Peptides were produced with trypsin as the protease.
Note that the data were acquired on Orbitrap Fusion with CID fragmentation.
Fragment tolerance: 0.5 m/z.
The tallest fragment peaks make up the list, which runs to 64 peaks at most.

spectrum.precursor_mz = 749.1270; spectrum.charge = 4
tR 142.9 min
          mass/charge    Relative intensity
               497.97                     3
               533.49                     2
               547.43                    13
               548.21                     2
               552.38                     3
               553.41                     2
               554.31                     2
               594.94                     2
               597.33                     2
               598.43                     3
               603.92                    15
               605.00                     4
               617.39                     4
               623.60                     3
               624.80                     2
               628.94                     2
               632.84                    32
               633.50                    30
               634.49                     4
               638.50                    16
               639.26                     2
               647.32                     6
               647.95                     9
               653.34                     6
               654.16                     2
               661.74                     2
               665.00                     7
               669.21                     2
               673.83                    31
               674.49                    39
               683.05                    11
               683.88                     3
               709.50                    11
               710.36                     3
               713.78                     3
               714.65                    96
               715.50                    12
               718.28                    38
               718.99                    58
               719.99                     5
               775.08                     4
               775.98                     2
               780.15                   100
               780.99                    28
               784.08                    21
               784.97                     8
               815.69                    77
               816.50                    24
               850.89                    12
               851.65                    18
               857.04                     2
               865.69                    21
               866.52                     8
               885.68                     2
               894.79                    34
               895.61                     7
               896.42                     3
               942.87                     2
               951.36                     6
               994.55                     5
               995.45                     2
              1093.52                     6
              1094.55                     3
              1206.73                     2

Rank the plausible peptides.
HGEEVTPEDVLSAAMYPDVFAHFK[+304.2071] - 0.99

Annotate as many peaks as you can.
* 598.43 = y2
* 632.84 = y8++
* 714.65 = y9++
* 780.15 = y10++
* 815.69 = y11++
* 850.89 = y12++
* 894.79 = y13++
* 552.38 = b5
* 653.34 = b6
* 994.55 = b9
* 1093.52 = b10
* 547.43 = b10++
* 1206.73 = b11
* 603.92 = b11++
* 647.32 = b12++
* 683.05 = b13++
* 718.28 = b14++
* 784.08 = b15++
* 865.69 = b16++
* 638.50 = b12-H2O++
* 673.83 = b13-H2O++
* 709.50 = b14-H2O++
* 654.16 = b6 isotope
* 995.45 = b9 isotope

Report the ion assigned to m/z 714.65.
m/z 714.65 is y9++: the last 9 residues (YPDVFAHFK), charge 2+.

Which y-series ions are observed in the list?
y2, y8, y9, y10, y11, y12 and y13.

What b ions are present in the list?
b5, b6, b9, b10, b11, b12, b13, b14, b15 and b16.